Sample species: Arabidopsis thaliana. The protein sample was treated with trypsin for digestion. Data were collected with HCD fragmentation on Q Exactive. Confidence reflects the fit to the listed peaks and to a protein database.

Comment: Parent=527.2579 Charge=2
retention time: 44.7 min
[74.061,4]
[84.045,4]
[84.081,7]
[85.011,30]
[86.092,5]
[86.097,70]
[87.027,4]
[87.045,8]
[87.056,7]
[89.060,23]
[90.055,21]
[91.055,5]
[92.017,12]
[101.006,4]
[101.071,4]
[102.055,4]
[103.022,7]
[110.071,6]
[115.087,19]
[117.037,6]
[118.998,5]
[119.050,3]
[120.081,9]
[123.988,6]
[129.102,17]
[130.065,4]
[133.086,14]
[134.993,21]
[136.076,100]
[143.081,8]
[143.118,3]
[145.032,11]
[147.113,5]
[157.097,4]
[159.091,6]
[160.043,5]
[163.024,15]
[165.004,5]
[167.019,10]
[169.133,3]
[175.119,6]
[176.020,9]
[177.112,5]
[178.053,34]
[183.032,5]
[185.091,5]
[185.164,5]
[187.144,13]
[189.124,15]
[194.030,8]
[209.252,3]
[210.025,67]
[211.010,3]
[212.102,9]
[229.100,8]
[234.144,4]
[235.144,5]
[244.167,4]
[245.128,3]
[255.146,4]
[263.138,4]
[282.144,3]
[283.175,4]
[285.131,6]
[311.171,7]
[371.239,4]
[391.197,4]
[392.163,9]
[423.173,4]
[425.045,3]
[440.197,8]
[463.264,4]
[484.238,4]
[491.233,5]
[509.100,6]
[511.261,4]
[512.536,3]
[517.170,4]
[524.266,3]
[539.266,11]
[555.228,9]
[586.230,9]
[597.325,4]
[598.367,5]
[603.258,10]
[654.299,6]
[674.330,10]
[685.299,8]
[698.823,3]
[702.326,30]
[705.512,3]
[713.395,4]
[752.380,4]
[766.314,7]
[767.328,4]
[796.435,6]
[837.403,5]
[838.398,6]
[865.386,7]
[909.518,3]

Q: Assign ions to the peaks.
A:
90.055,y1
189.124,y2
311.171,b3
539.266,b5
702.326,b6
865.386,b7
391.197,b4-NH3
685.299,b6-NH3
169.133,a2
283.175,a3
674.330,a6
837.403,a7
392.163,int(PMY)
440.197,int(PNPM)
555.228,int(PMYY)
603.258,int(PNPMY)
654.299,int(PMYYV)
87.056,Imm-N
136.076,Imm-Y

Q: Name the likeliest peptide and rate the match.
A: VPNPMYYVA
Confidence in the match: confident, 98%
Other candidates: none